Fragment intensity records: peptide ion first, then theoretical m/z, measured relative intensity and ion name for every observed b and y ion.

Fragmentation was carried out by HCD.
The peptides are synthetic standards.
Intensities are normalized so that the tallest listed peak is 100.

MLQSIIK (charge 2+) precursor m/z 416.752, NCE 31
m/z: 147.113; rel: 40; ion: y1 | m/z: 245.132; rel: 22; ion: b2 | m/z: 260.197; rel: 45; ion: y2 | m/z: 351.231; rel: 4; ion: y6++
m/z: 373.190; rel: 4; ion: b3 | m/z: 373.281; rel: 15; ion: y3 | m/z: 460.222; rel: 3; ion: b4 | m/z: 460.313; rel: 48; ion: y4
m/z: 588.372; rel: 100; ion: y5 | m/z: 701.456; rel: 100; ion: y6

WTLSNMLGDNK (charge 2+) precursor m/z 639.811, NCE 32
m/z: 147.113; rel: 11; ion: y1 | m/z: 261.156; rel: 49; ion: y2 | m/z: 288.134; rel: 40; ion: b2 | m/z: 376.183; rel: 13; ion: y3
m/z: 433.204; rel: 67; ion: y4 | m/z: 488.250; rel: 2; ion: b4 | m/z: 546.288; rel: 48; ion: y5 | m/z: 677.329; rel: 25; ion: y6
m/z: 733.334; rel: 2; ion: b6 | m/z: 791.372; rel: 30; ion: y7 | m/z: 846.418; rel: 2; ion: b7 | m/z: 878.404; rel: 85; ion: y8
m/z: 991.488; rel: 100; ion: y9 | m/z: 1092.535; rel: 49; ion: y10

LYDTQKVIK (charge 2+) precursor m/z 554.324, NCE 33
m/z: 147.113; rel: 83; ion: y1 | m/z: 260.197; rel: 20; ion: y2 | m/z: 277.155; rel: 13; ion: b2 | m/z: 358.737; rel: 6; ion: y6++
m/z: 359.265; rel: 7; ion: y3 | m/z: 416.250; rel: 9; ion: y7++ | m/z: 487.360; rel: 9; ion: y4 | m/z: 497.782; rel: 26; ion: y8++
m/z: 716.466; rel: 27; ion: y6 | m/z: 749.383; rel: 9; ion: b6 | m/z: 831.493; rel: 100; ion: y7 | m/z: 848.451; rel: 24; ion: b7
m/z: 994.557; rel: 31; ion: y8

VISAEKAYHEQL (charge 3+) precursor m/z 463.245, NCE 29
m/z: 132.102; rel: 21; ion: y1 | m/z: 213.160; rel: 25; ion: b2 | m/z: 260.160; rel: 8; ion: y2 | m/z: 389.203; rel: 7; ion: y3
m/z: 509.254; rel: 16; ion: y8++ | m/z: 526.262; rel: 14; ion: y4 | m/z: 544.772; rel: 8; ion: y9++ | m/z: 564.788; rel: 98; ion: b10++
m/z: 588.288; rel: 100; ion: y10++ | m/z: 644.830; rel: 29; ion: y11++ | m/z: 689.325; rel: 6; ion: y5 | m/z: 760.362; rel: 18; ion: y6
m/z: 888.457; rel: 12; ion: y7 | m/z: 1017.500; rel: 5; ion: y8 | m/z: 1088.537; rel: 3; ion: y9

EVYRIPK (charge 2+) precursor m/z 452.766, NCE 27
m/z: 147.113; rel: 7; ion: y1 | m/z: 229.118; rel: 15; ion: b2 | m/z: 244.166; rel: 66; ion: y2 | m/z: 331.187; rel: 4; ion: b5++
m/z: 338.711; rel: 9; ion: y5++ | m/z: 357.250; rel: 6; ion: y3 | m/z: 379.713; rel: 3; ion: b6++ | m/z: 388.245; rel: 20; ion: y6++
m/z: 513.351; rel: 14; ion: y4 | m/z: 548.283; rel: 21; ion: b4 | m/z: 661.367; rel: 43; ion: b5 | m/z: 676.414; rel: 100; ion: y5
m/z: 758.420; rel: 12; ion: b6 | m/z: 775.482; rel: 8; ion: y6

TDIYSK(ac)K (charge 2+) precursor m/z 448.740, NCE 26
m/z: 147.113; rel: 3; ion: y1 | m/z: 217.082; rel: 58; ion: b2 | m/z: 284.160; rel: 4; ion: y4++ | m/z: 317.218; rel: 13; ion: y2
m/z: 330.166; rel: 12; ion: b3 | m/z: 340.703; rel: 8; ion: y5++ | m/z: 404.250; rel: 46; ion: y3 | m/z: 567.314; rel: 100; ion: y4
m/z: 680.398; rel: 69; ion: y5 | m/z: 795.425; rel: 18; ion: y6

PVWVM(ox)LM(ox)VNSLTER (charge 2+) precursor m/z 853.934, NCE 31
m/z: 175.119; rel: 23; ion: y1 | m/z: 197.128; rel: 75; ion: b2 | m/z: 304.162; rel: 7; ion: y2 | m/z: 383.208; rel: 100; ion: b3
m/z: 405.209; rel: 15; ion: y3 | m/z: 482.276; rel: 34; ion: b4 | m/z: 518.293; rel: 8; ion: y4 | m/z: 539.782; rel: 2; ion: y9++
m/z: 605.325; rel: 18; ion: y5 | m/z: 613.299; rel: 12; ion: y10++ | m/z: 629.312; rel: 23; ion: b5 | m/z: 662.834; rel: 3; ion: y11++
m/z: 719.368; rel: 43; ion: y6 | m/z: 742.396; rel: 8; ion: b6 | m/z: 755.873; rel: 8; ion: y12++ | m/z: 818.437; rel: 47; ion: y7
m/z: 889.431; rel: 4; ion: b7 | m/z: 965.472; rel: 42; ion: y8 | m/z: 1078.556; rel: 48; ion: y9 | m/z: 1225.592; rel: 42; ion: y10
m/z: 1324.660; rel: 23; ion: y11 | m/z: 1510.739; rel: 7; ion: y12

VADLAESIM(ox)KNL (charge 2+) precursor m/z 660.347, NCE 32
m/z: 132.102; rel: 3; ion: y1 | m/z: 171.113; rel: 37; ion: b2 | m/z: 246.145; rel: 6; ion: y2 | m/z: 286.140; rel: 100; ion: b3
m/z: 374.240; rel: 23; ion: y3 | m/z: 399.224; rel: 14; ion: b4 | m/z: 470.261; rel: 10; ion: b5 | m/z: 521.275; rel: 19; ion: y4
m/z: 594.800; rel: 1; ion: b11++ | m/z: 599.304; rel: 5; ion: b6 | m/z: 634.359; rel: 7; ion: y5 | m/z: 686.336; rel: 3; ion: b7
m/z: 721.391; rel: 19; ion: y6 | m/z: 799.420; rel: 2; ion: b8 | m/z: 850.434; rel: 21; ion: y7 | m/z: 921.471; rel: 30; ion: y8
m/z: 946.455; rel: 3; ion: b9 | m/z: 1034.555; rel: 7; ion: y9 | m/z: 1074.550; rel: 2; ion: b10 | m/z: 1149.582; rel: 13; ion: y10
m/z: 1188.593; rel: 3; ion: b11 | m/z: 1220.619; rel: 6; ion: y11

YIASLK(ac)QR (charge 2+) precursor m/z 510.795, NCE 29
m/z: 175.119; rel: 2; ion: y1 | m/z: 277.155; rel: 23; ion: b2 | m/z: 303.178; rel: 3; ion: y2 | m/z: 337.203; rel: 1; ion: y5++
m/z: 348.192; rel: 4; ion: b3 | m/z: 372.722; rel: 3; ion: y6++ | m/z: 429.264; rel: 1; ion: y7++ | m/z: 473.283; rel: 9; ion: y3
m/z: 586.367; rel: 7; ion: y4 | m/z: 673.399; rel: 25; ion: y5 | m/z: 744.436; rel: 100; ion: y6 | m/z: 857.520; rel: 5; ion: y7

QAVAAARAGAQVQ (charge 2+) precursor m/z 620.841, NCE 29
m/z: 147.076; rel: 100; ion: y1 | m/z: 200.103; rel: 57; ion: b2 | m/z: 246.145; rel: 56; ion: y2 | m/z: 299.171; rel: 56; ion: b3
m/z: 370.208; rel: 10; ion: b4 | m/z: 374.203; rel: 5; ion: y3 | m/z: 398.725; rel: 2; ion: b9++ | m/z: 434.243; rel: 4; ion: b10++
m/z: 436.241; rel: 1; ion: y9++ | m/z: 441.246; rel: 3; ion: b5 | m/z: 445.241; rel: 2; ion: y4 | m/z: 498.273; rel: 21; ion: b11++
m/z: 502.262; rel: 1; ion: y5 | m/z: 512.283; rel: 2; ion: b6 | m/z: 521.294; rel: 1; ion: y11++ | m/z: 547.807; rel: 5; ion: b12++
m/z: 573.299; rel: 4; ion: y6 | m/z: 668.384; rel: 8; ion: b7 | m/z: 729.400; rel: 18; ion: y7 | m/z: 739.421; rel: 6; ion: b8
m/z: 796.442; rel: 19; ion: b9 | m/z: 800.437; rel: 42; ion: y8 | m/z: 867.480; rel: 15; ion: b10 | m/z: 871.474; rel: 49; ion: y9
m/z: 942.512; rel: 98; ion: y10 | m/z: 995.538; rel: 35; ion: b11 | m/z: 1041.580; rel: 64; ion: y11 | m/z: 1094.607; rel: 26; ion: b12
m/z: 1112.617; rel: 9; ion: y12

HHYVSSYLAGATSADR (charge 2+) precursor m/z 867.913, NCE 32
m/z: 175.119; rel: 26; ion: y1 | m/z: 275.125; rel: 79; ion: b2 | m/z: 290.146; rel: 2; ion: y2 | m/z: 438.188; rel: 15; ion: b3
m/z: 448.215; rel: 3; ion: y4 | m/z: 537.257; rel: 8; ion: b4 | m/z: 549.263; rel: 2; ion: y5 | m/z: 620.300; rel: 3; ion: y6
m/z: 624.289; rel: 2; ion: b5 | m/z: 677.321; rel: 9; ion: y7 | m/z: 748.358; rel: 12; ion: y8 | m/z: 799.384; rel: 27; ion: y15++
m/z: 861.442; rel: 13; ion: y9 | m/z: 987.468; rel: 2; ion: b8 | m/z: 1024.506; rel: 8; ion: y10 | m/z: 1111.538; rel: 13; ion: y11
m/z: 1186.564; rel: 1; ion: b11 | m/z: 1198.570; rel: 45; ion: y12 | m/z: 1297.638; rel: 54; ion: y13 | m/z: 1460.702; rel: 100; ion: y14
m/z: 1597.760; rel: 6; ion: y15

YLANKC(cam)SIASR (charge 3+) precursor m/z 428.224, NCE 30
m/z: 175.119; rel: 26; ion: y1 | m/z: 262.151; rel: 17; ion: y2 | m/z: 267.156; rel: 5; ion: y5++ | m/z: 277.155; rel: 25; ion: b2
m/z: 333.188; rel: 100; ion: y3 | m/z: 348.192; rel: 6; ion: b3 | m/z: 411.219; rel: 6; ion: y7++ | m/z: 446.272; rel: 31; ion: y4
m/z: 468.240; rel: 21; ion: y8++ | m/z: 503.759; rel: 19; ion: y9++ | m/z: 533.304; rel: 57; ion: y5 | m/z: 693.335; rel: 93; ion: y6
m/z: 837.392; rel: 6; ion: b7